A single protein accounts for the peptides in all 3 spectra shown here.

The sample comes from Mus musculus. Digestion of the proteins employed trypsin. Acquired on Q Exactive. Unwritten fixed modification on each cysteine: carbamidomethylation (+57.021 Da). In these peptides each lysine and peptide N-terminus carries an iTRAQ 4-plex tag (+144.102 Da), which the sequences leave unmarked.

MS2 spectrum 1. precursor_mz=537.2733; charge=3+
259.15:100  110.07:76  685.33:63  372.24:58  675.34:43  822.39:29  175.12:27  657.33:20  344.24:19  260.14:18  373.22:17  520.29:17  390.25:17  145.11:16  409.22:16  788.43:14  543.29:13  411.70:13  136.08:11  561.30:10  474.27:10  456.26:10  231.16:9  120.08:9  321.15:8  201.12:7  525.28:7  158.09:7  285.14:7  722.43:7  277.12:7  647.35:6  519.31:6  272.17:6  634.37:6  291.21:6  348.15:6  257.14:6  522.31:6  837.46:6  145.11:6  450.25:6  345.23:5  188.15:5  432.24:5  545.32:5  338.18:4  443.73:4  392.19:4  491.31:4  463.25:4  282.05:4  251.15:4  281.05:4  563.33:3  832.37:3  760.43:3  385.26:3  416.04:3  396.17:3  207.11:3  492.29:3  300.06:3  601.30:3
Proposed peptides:
  DITSNIHFEAYR - firm, 99%
Peak labels: 110.07 H immonium, 120.08 F immonium, 136.08 Y immonium, 145.11 cleaved tag, 158.09 y1-NH3, 175.12 y1, 251.15 int(IH), 257.14 int(HF-CO), 260.14 b1, 277.12 int(FE), 285.14 int(HF), 321.15 y2-NH3, 338.18 y2, 345.23 a2, 348.15 int(FEA), 373.22 b2, 392.19 y3-NH3, 409.22 y3, 411.70 y6++, 456.26 b3-H2O, 463.25 b7++, 474.27 b3, 543.29 b4-H2O, 561.30 b4, 601.30 b9++, 647.35 a5, 657.33 b5-H2O, 675.34 b5, 685.33 y5, 760.43 a6, 788.43 b6, 822.39 y6

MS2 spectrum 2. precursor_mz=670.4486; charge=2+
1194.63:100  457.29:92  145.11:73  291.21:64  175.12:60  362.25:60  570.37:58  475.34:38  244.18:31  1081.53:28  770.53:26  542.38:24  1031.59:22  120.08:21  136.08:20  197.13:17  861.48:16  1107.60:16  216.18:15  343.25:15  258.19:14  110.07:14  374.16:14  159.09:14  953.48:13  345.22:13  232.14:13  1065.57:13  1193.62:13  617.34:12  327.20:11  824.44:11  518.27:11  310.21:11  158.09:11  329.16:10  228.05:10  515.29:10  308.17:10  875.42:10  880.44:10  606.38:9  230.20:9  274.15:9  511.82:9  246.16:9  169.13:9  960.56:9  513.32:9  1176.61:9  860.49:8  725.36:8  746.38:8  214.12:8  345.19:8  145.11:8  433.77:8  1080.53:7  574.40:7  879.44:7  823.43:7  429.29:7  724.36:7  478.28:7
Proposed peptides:
  VVNIVPVIAK - firm, 99%
Peak labels: 145.11 cleaved tag, 216.18 a1, 244.18 b1, 291.21 y1, 310.21 int(IVP), 327.20 int(VNI), 343.25 b2, 345.22 y2-NH3, 362.25 y2, 429.29 a3, 457.29 b3, 475.34 y3, 542.38 a4, 570.37 b4, 574.40 y4, 770.53 y6

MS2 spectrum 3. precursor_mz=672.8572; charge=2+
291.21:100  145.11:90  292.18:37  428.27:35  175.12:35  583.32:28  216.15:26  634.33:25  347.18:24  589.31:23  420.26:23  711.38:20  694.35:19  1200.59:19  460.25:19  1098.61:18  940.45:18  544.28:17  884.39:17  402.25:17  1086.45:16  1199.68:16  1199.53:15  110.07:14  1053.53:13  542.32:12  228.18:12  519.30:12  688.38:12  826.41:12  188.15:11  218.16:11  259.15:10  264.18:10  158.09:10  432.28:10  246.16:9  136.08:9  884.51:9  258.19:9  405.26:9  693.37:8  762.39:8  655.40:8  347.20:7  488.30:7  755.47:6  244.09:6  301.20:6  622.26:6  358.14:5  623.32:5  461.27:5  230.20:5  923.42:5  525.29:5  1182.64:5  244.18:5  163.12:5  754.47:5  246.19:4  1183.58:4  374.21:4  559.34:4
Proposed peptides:
  FINDQYEK - firm, 99%
Peak labels: 136.08 Y immonium, 145.11 cleaved tag, 244.09 int(DQ), 264.18 a1, 291.21 y1, 292.18 b1, 347.18 y4-H2O++, 358.14 int(NDQ), 402.25 y2-H2O, 405.26 b2, 420.26 y2, 519.30 b3, 583.32 y3, 634.33 b4, 693.37 y4-H2O, 694.35 y4-NH3, 711.38 y4, 762.39 b5, 826.41 y5, 923.42 y6-NH3, 940.45 y6, 1053.53 y7

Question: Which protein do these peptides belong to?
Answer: Septin-9 (Septin9, Q80UG5).

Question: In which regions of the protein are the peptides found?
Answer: FINDQYEK (380-387), VVNIVPVIAK (434-443), DITSNIHFEAYR (548-559).

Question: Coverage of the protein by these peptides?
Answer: 30 of 583 residues, which is 5%.